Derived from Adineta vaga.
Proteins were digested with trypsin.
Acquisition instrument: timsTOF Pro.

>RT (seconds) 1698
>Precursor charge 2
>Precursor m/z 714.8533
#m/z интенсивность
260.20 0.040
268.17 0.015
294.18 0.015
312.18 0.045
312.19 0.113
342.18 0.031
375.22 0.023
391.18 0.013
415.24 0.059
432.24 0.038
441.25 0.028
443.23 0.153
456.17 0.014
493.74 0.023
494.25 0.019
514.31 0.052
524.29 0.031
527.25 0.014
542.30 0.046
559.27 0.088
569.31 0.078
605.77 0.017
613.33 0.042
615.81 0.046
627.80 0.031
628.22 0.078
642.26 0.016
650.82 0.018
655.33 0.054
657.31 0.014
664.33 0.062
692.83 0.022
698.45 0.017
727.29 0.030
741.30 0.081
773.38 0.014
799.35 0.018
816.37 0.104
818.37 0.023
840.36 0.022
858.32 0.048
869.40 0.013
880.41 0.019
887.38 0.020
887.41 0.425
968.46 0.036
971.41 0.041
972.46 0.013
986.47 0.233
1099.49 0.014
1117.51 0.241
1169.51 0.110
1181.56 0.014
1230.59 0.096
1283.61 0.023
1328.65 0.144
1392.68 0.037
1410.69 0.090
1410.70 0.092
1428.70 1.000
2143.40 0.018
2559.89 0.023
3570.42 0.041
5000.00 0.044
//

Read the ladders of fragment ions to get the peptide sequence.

The precursor has m/z 714.8533 and charge 2+, which gives a neutral mass of 1427.692 Da.

y ladder (C-terminus first), start = water + proton (19.018):
y2 260.20: +241.18 = a gap that could be K + L/I
y3 375.22: +115.02 = D
y4 432.24: +57.02 = G
y5 569.31: +137.07 = H
y7 816.37: +247.06 = a gap that could be C(+57.02) + S
y8 887.41: +71.04 = A
y9 986.47: +99.06 = V
y10 1117.51: +131.04 = M
y11 1230.59: +113.08 = L/I
MH+ minus the last y ion: 198.11 = a gap that could be P + T

Here is the b series, read from the N-terminus and starting from a proton (1.007):
b(n) 312.19: +311.18 = a gap (residues unknown)
b(n) 443.23: +131.04 = M
b(n) 542.30: +99.07 = V
b(n) 613.33: +71.03 = A
b(n) 773.38: +160.05 = C(+57.02)
b(n) 1169.51: +396.13 = a gap (residues unknown)
Final b -> MH+ less water: 241.18 = a gap that could be K + L/I

Between the cleavages of b 773.38 and y 569.31, by the precursor mass: 87.02 = S

Reading, N- to C-terminus: [198.11]LMVAC[Carbamidomethyl]SHGD[241.18] (unresolved stretches are given as masses). L stands for leucine or isoleucine, which have the same mass.

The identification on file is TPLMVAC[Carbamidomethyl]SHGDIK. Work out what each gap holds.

198.11 = TP (calculated 198.100)
241.18 = IK (calculated 241.179)
The peptide's calculated mass is 1427.690 Da.

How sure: 99%
Matched peaks:
260.20 → y(2)
294.18 → b(3)-H2O
312.19 → b(3)
375.22 → y(3)
415.24 → a(4)
432.24 → y(4)
441.25 → internal PLMV
443.23 → b(4)
456.17 → internal AC[Carbamidomethyl]SH
493.74 → y(9)++
514.31 → a(5)
524.29 → b(5)-H2O
542.30 → b(5)
559.27 → y(10)++
569.31 → y(5)
613.33 → b(6)
615.81 → y(11)++
655.33 → y(12)-H2O++
664.33 → y(12)++
773.38 → b(7)
799.35 → y(7)-NH3
816.37 → y(7)
869.40 → y(8)-H2O
887.41 → y(8)
968.46 → y(9)-H2O
986.47 → y(9)
1099.49 → y(10)-H2O
1117.51 → y(10)
1169.51 → b(11)
1230.59 → y(11)
1428.70 → parent